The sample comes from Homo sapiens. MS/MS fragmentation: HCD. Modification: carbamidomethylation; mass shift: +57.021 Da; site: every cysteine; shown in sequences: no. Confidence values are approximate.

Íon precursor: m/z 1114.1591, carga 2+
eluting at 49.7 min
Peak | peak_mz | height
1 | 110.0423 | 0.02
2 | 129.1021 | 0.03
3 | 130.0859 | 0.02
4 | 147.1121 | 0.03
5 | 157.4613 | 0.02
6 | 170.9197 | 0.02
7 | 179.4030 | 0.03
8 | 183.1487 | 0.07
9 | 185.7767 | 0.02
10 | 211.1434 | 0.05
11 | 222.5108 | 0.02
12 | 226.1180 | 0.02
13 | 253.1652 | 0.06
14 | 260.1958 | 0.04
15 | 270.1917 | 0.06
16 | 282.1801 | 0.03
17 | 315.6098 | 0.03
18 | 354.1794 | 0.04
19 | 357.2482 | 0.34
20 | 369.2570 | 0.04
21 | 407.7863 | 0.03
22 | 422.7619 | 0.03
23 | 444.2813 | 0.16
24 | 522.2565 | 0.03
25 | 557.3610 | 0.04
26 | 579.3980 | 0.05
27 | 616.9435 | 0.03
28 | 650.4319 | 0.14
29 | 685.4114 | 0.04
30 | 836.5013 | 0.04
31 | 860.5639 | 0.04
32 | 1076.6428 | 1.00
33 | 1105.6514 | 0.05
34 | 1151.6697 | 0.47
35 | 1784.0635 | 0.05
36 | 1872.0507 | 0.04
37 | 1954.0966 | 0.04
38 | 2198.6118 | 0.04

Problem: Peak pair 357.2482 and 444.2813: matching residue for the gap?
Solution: The peaks are 87.0331 apart, matching serine (S) with residue mass 87.0320.

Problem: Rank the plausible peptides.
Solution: {"LRVPLAPITDPQQLQLSPLK": "99%"}

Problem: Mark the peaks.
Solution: 129.1021 y1-H2O, 130.0859 y1-NH3, 147.1121 y1, 183.1487 PL-CO internal, 211.1434 PL internal, 226.1180 PQ internal, 253.1652 b2-NH3, 260.1958 y2, 270.1917 b2, 282.1801 PLA internal, 357.2482 y3, 369.2570 b3, 444.2813 y4, 557.3610 y5, 579.3980 b5, 650.4319 b6, 685.4114 y6, 860.5639 b8, 1076.6428 b10, 1105.6514 precursor-NH3^2, 1151.6697 y10, 1784.0635 b16

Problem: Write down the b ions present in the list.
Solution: b2, b3, b5, b6, b8, b10 and b16.

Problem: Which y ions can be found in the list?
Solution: y1, y2, y3, y4, y5, y6 and y10.